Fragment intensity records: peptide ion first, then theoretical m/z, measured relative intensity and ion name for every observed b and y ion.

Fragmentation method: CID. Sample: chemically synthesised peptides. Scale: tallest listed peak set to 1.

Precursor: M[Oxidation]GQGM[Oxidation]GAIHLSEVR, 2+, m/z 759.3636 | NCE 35
274.187 = 0.261 [y(2)], 333.123 = 0.069 [b(3)], 390.144 = 0.025 [b(4)], 403.230 = 0.076 [y(3)], 427.248 = 0.020 [y(7)++], 458.194 = 0.032 [b(9)++], 490.262 = 0.453 [y(4)], 491.277 = 0.073 [y(9)++], 537.180 = 0.051 [b(5)], 558.252 = 0.016 [b(11)++]
564.795 = 0.031 [y(10)++], 593.306 = 0.112 [y(11)++], 594.201 = 0.012 [b(6)], 603.346 = 0.429 [y(5)], 622.774 = 0.014 [b(12)++], 657.335 = 0.077 [y(12)++], 665.238 = 0.065 [b(7)], 740.405 = 1.000 [y(6)], 778.322 = 0.094 [b(8)], 853.489 = 0.412 [y(7)]
915.381 = 0.227 [b(9)], 924.526 = 0.086 [y(8)], 981.548 = 0.369 [y(9)], 1028.465 = 0.289 [b(10)], 1115.497 = 0.066 [b(11)], 1128.583 = 0.074 [y(10)], 1185.604 = 0.270 [y(11)], 1244.540 = 0.253 [b(12)], 1313.663 = 0.012 [y(12)], 1343.608 = 0.124 [b(13)]
1370.685 = 0.017 [y(13)]

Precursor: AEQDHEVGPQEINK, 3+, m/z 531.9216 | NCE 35
201.087 = 0.136 [b(2)], 252.145 = 0.006 [y(4)++], 261.156 = 0.062 [y(2)], 291.119 = 0.003 [b(5)++], 316.174 = 0.018 [y(5)++], 329.146 = 0.021 [b(3)], 355.641 = 0.065 [b(6)++], 364.701 = 0.693 [y(6)++], 374.240 = 0.081 [y(3)], 393.211 = 0.514 [y(7)++]
405.175 = 0.189 [b(7)++], 433.686 = 0.193 [b(8)++], 442.745 = 0.074 [y(8)++], 444.173 = 0.014 [b(4)], 482.212 = 0.056 [b(9)++], 503.282 = 0.179 [y(4)], 507.267 = 0.019 [y(9)++], 546.241 = 0.083 [b(10)++], 575.796 = 0.044 [y(10)++], 581.231 = 0.024 [b(5)]
610.763 = 0.158 [b(11)++], 631.341 = 0.116 [y(5)], 633.310 = 0.157 [y(11)++], 667.305 = 0.067 [b(12)++], 697.339 = 1.000 [y(12)++], 710.274 = 0.094 [b(6)], 724.326 = 0.107 [b(13)++], 728.394 = 0.264 [y(6)], 761.860 = 0.079 [y(13)++], 785.415 = 0.489 [y(7)]
809.342 = 0.414 [b(7)], 866.364 = 0.316 [b(8)], 884.484 = 0.027 [y(8)], 963.417 = 0.007 [b(9)], 1013.526 = 0.006 [y(9)], 1091.475 = 0.010 [b(10)], 1150.585 = 0.001 [y(10)]

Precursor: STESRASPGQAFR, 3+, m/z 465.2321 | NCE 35
175.119 = 0.011 [y(1)], 189.087 = 0.094 [b(2)], 197.116 = 0.003 [y(3)++], 261.145 = 0.012 [y(4)++], 281.135 = 0.004 [b(5)++], 289.656 = 0.001 [y(5)++], 316.654 = 0.012 [b(6)++], 318.130 = 0.007 [b(3)], 322.187 = 0.029 [y(2)], 338.182 = 0.389 [y(6)++]
360.170 = 0.149 [b(7)++], 381.698 = 0.034 [y(7)++], 393.224 = 0.081 [y(3)], 405.162 = 0.004 [b(4)], 408.696 = 0.035 [b(8)++], 417.217 = 0.010 [y(8)++], 437.207 = 0.047 [b(9)++], 495.267 = 0.025 [y(9)++], 501.236 = 0.059 [b(10)++], 521.283 = 0.044 [y(4)]
536.755 = 0.019 [b(11)++], 538.783 = 0.197 [y(10)++], 561.263 = 0.012 [b(5)], 578.305 = 0.062 [y(5)], 603.305 = 1.000 [y(11)++], 610.289 = 0.010 [b(12)++], 632.300 = 0.031 [b(6)], 653.829 = 0.031 [y(12)++], 675.357 = 0.215 [y(6)], 719.332 = 0.191 [b(7)]
762.389 = 0.006 [y(7)], 816.385 = 0.002 [b(8)], 833.426 = 0.004 [y(8)], 873.406 = 0.006 [b(9)], 989.528 = 0.001 [y(9)], 1001.465 = 0.001 [b(10)]

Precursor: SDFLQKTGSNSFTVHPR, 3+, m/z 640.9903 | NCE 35
203.066 = 0.038 [b(2)], 205.119 = 0.026 [y(3)++], 254.653 = 0.036 [y(4)++], 272.172 = 0.326 [y(2)], 305.177 = 0.089 [y(5)++], 350.135 = 0.362 [b(3)], 360.190 = 0.004 [b(6)++], 378.711 = 0.036 [y(6)++], 409.231 = 0.381 [y(3)], 422.227 = 0.091 [y(7)++]
439.224 = 0.019 [b(8)++], 463.219 = 0.216 [b(4)], 479.249 = 0.064 [y(8)++], 482.740 = 0.036 [b(9)++], 508.299 = 0.373 [y(4)], 522.765 = 0.054 [y(9)++], 539.762 = 0.046 [b(10)++], 551.275 = 0.192 [y(10)++], 583.278 = 0.539 [b(11)++], 591.277 = 0.131 [b(5)]
601.799 = 0.277 [y(11)++], 609.347 = 1.000 [y(5)], 665.847 = 0.474 [y(12)++], 707.336 = 0.082 [b(13)++], 719.372 = 0.041 [b(6)], 729.876 = 0.908 [y(13)++], 756.415 = 0.425 [y(6)], 786.418 = 0.653 [y(14)++], 820.420 = 0.115 [b(7)], 825.400 = 0.492 [b(15)++]
843.447 = 0.142 [y(7)], 859.952 = 0.346 [y(15)++], 873.926 = 0.126 [b(16)++], 877.441 = 0.048 [b(8)], 917.466 = 0.147 [y(16)++], 957.490 = 0.027 [y(8)], 964.473 = 0.039 [b(9)], 1044.522 = 0.023 [y(9)], 1078.516 = 0.032 [b(10)], 1101.544 = 0.022 [y(10)]
1165.548 = 0.092 [b(11)], 1202.591 = 0.018 [y(11)], 1312.617 = 0.017 [b(12)], 1330.686 = 0.007 [y(12)], 1413.664 = 0.007 [b(13)], 1512.733 = 0.036 [b(14)]

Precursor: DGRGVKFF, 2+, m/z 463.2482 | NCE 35
166.086 = 0.057 [y(1)], 173.056 = 0.001 [b(2)], 243.127 = 0.001 [b(5)++], 299.173 = 0.003 [y(5)++], 307.174 = 0.018 [b(6)++], 313.155 = 0.271 [y(2)], 329.157 = 0.022 [b(3)], 377.224 = 0.006 [y(6)++], 380.709 = 1.000 [b(7)++], 386.178 = 0.009 [b(4)]
405.735 = 0.646 [y(7)++], 441.250 = 0.053 [y(3)], 485.247 = 0.103 [b(5)], 540.318 = 0.002 [y(4)], 597.340 = 0.017 [y(5)], 613.342 = 0.540 [b(6)], 753.441 = 0.001 [y(6)], 760.410 = 0.050 [b(7)], 810.462 = 0.001 [y(7)]

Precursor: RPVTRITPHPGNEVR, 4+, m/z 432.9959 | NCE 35
175.119 = 0.024 [y(1)], 177.118 = 0.001 [b(3)++], 202.119 = 0.002 [y(3)++], 204.131 = 0.006 [b(5)+++], 227.642 = 0.004 [b(4)++], 241.826 = 0.004 [b(6)+++], 254.161 = 0.006 [b(2)], 259.140 = 0.004 [y(4)++], 270.140 = 0.007 [y(7)+++], 274.187 = 0.123 [y(2)]
275.508 = 0.023 [b(7)+++], 302.491 = 0.004 [y(8)+++], 307.859 = 0.007 [b(8)+++], 336.174 = 0.708 [y(9)+++], 336.177 = 0.708 [y(6)++], 353.545 = 0.040 [b(9)+++], 362.235 = 0.008 [b(6)++], 385.896 = 0.016 [b(10)+++], 403.230 = 0.021 [y(3)], 404.707 = 0.158 [y(7)++]
412.759 = 0.123 [b(7)++], 425.902 = 0.032 [y(11)+++], 453.233 = 0.011 [y(8)++], 454.277 = 0.018 [b(4)], 459.585 = 0.007 [y(12)+++], 461.285 = 0.021 [b(8)++], 485.932 = 0.123 [b(13)+++], 503.757 = 0.009 [y(9)++], 517.273 = 0.080 [y(4)], 529.815 = 1.000 [b(9)++]
560.299 = 0.011 [y(10)++], 574.294 = 0.107 [y(5)], 606.852 = 0.009 [b(11)++], 610.378 = 0.011 [b(5)], 638.349 = 0.002 [y(11)++], 663.873 = 0.002 [b(12)++], 671.347 = 0.058 [y(6)], 728.394 = 0.002 [b(13)++], 786.934 = 0.002 [y(14)++], 808.406 = 0.001 [y(7)]
824.510 = 0.001 [b(7)], 905.459 = 0.001 [y(8)], 921.563 = 0.003 [b(8)], 1058.622 = 0.001 [b(9)]

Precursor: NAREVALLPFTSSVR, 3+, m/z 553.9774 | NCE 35
175.119 = 0.012 [y(1)], 186.087 = 0.002 [b(2)], 274.187 = 0.011 [y(2)], 275.153 = 0.004 [y(5)++], 321.172 = 0.004 [b(6)++], 342.188 = 0.018 [b(3)], 361.219 = 0.034 [y(3)], 377.714 = 0.111 [b(7)++], 397.214 = 1.000 [y(7)++], 434.256 = 0.917 [b(8)++]
448.251 = 0.053 [y(4)], 453.756 = 0.100 [y(8)++], 471.231 = 0.005 [b(4)], 482.782 = 0.078 [b(9)++], 510.298 = 0.025 [y(9)++], 549.299 = 0.026 [y(5)], 556.317 = 0.001 [b(10)++], 570.299 = 0.007 [b(5)], 595.351 = 0.008 [y(11)++], 606.840 = 0.088 [b(11)++]
641.337 = 0.042 [b(6)], 650.356 = 0.035 [b(12)++], 659.872 = 0.004 [y(12)++], 693.872 = 0.021 [b(13)++], 696.367 = 0.047 [y(6)], 743.407 = 0.019 [b(14)++], 754.421 = 0.185 [b(7)], 773.441 = 0.005 [y(14)++], 793.420 = 0.704 [y(7)], 867.505 = 0.442 [b(8)]
906.504 = 0.024 [y(8)], 1090.625 = 0.001 [y(10)], 1111.626 = 0.001 [b(10)]

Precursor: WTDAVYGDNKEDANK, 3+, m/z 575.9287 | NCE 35
166.600 = 0.001 [y(3)++], 261.156 = 0.009 [y(2)], 288.134 = 0.068 [b(2)], 332.193 = 0.053 [y(3)], 352.682 = 0.004 [y(6)++], 403.161 = 0.015 [b(3)], 409.704 = 0.125 [y(7)++], 447.220 = 0.027 [y(4)], 467.217 = 0.020 [y(8)++], 474.198 = 0.014 [b(4)]
495.728 = 0.165 [y(9)++], 576.262 = 0.004 [y(5)], 577.260 = 0.030 [y(10)++], 626.794 = 0.090 [y(11)++], 640.283 = 0.009 [b(11)++], 662.312 = 0.164 [y(12)++], 697.797 = 0.024 [b(12)++], 704.357 = 0.005 [y(6)], 719.826 = 1.000 [y(13)++], 733.315 = 0.002 [b(13)++]
736.330 = 0.006 [b(6)], 770.350 = 0.373 [y(14)++], 790.337 = 0.091 [b(14)++], 793.352 = 0.001 [b(7)], 818.400 = 0.010 [y(7)], 908.378 = 0.012 [b(8)], 933.427 = 0.003 [y(8)], 990.449 = 0.011 [y(9)], 1022.421 = 0.001 [b(9)], 1150.516 = 0.001 [b(10)]
1153.512 = 0.003 [y(10)], 1279.559 = 0.001 [b(11)], 1394.586 = 0.001 [b(12)]

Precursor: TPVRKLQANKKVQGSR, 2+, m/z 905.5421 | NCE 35
298.176 = 0.028 [b(3)], 319.172 = 0.084 [y(3)], 447.231 = 0.146 [y(4)], 454.277 = 0.169 [b(4)], 546.299 = 0.181 [y(5)], 568.849 = 0.027 [b(10)++], 582.372 = 0.022 [b(5)], 614.860 = 0.015 [y(11)++], 632.896 = 0.092 [b(11)++], 674.394 = 0.289 [y(6)]
678.907 = 0.133 [y(12)++], 682.430 = 0.092 [b(12)++], 695.456 = 0.083 [b(6)], 746.460 = 0.175 [b(13)++], 756.958 = 0.268 [y(13)++], 802.489 = 0.330 [y(7)], 806.492 = 0.489 [y(14)++], 818.486 = 0.269 [b(15)++], 823.515 = 0.150 [b(7)], 855.018 = 0.317 [y(15)++]
894.552 = 0.057 [b(8)], 916.532 = 0.132 [y(8)], 987.569 = 0.242 [y(9)], 1008.595 = 0.216 [b(9)], 1115.628 = 0.365 [y(10)], 1136.690 = 0.176 [b(10)], 1228.712 = 0.498 [y(11)], 1264.785 = 0.211 [b(11)], 1356.807 = 1.000 [y(12)], 1363.853 = 0.190 [b(12)]
1491.912 = 0.089 [b(13)], 1548.933 = 0.069 [b(14)], 1611.977 = 0.010 [y(14)], 1635.965 = 0.156 [b(15)]

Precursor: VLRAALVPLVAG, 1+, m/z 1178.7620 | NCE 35
369.261 = 0.172 [b(3)], 440.298 = 0.113 [b(4)], 456.282 = 0.209 [y(5)], 511.335 = 0.152 [b(5)], 555.350 = 0.059 [y(6)], 624.419 = 0.579 [b(6)], 668.434 = 0.002 [y(7)], 723.488 = 1.000 [b(7)], 739.471 = 0.001 [y(8)], 810.508 = 0.012 [y(9)]
820.540 = 0.046 [b(8)], 933.624 = 0.308 [b(9)], 966.609 = 0.342 [y(10)], 1032.693 = 0.494 [b(10)], 1079.693 = 0.116 [y(11)], 1103.730 = 0.953 [b(11)]

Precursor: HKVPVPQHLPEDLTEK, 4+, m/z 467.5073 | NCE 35
147.113 = 0.006 [y(1)], 154.766 = 0.006 [b(4)+++], 183.118 = 0.007 [b(3)++], 189.105 = 0.001 [y(3)++], 220.139 = 0.001 [b(6)+++], 231.645 = 0.060 [b(4)++], 245.647 = 0.007 [y(4)++], 262.826 = 0.002 [b(7)+++], 266.161 = 0.014 [b(2)], 276.155 = 0.004 [y(2)]
281.179 = 0.357 [b(5)++], 303.161 = 0.003 [y(5)++], 308.512 = 0.021 [b(8)+++], 329.705 = 0.009 [b(6)++], 346.207 = 0.059 [b(9)+++], 361.189 = 0.004 [y(9)+++], 365.230 = 0.037 [b(3)], 377.203 = 0.019 [y(3)], 378.557 = 0.007 [b(10)+++], 393.735 = 0.007 [b(7)++]
416.208 = 0.248 [y(7)++], 421.572 = 0.017 [b(11)+++], 436.226 = 0.284 [y(11)+++], 459.914 = 0.062 [b(12)+++], 462.264 = 0.124 [b(8)++], 462.282 = 0.124 [b(4)], 472.750 = 0.005 [y(8)++], 490.287 = 0.026 [y(4)], 497.609 = 0.004 [b(13)+++], 501.600 = 0.003 [y(13)+++]
518.806 = 0.272 [b(9)++], 531.291 = 0.013 [b(14)+++], 534.623 = 0.001 [y(14)+++], 541.280 = 0.022 [y(9)++], 561.351 = 0.067 [b(5)], 567.333 = 0.002 [b(10)++], 574.305 = 0.004 [b(15)+++], 577.321 = 0.007 [y(15)+++], 605.309 = 0.038 [y(10)++], 605.314 = 0.038 [y(5)]
631.854 = 0.003 [b(11)++], 653.836 = 1.000 [y(11)++], 658.404 = 0.005 [b(6)], 689.367 = 0.030 [b(12)++], 703.370 = 0.010 [y(12)++], 734.357 = 0.013 [y(6)], 745.909 = 0.014 [b(13)++], 786.462 = 0.008 [b(7)], 796.433 = 0.007 [b(14)++], 801.430 = 0.001 [y(14)++]
831.409 = 0.119 [y(7)], 923.521 = 0.001 [b(8)], 944.494 = 0.009 [y(8)], 1036.605 = 0.001 [b(9)], 1081.552 = 0.012 [y(9)]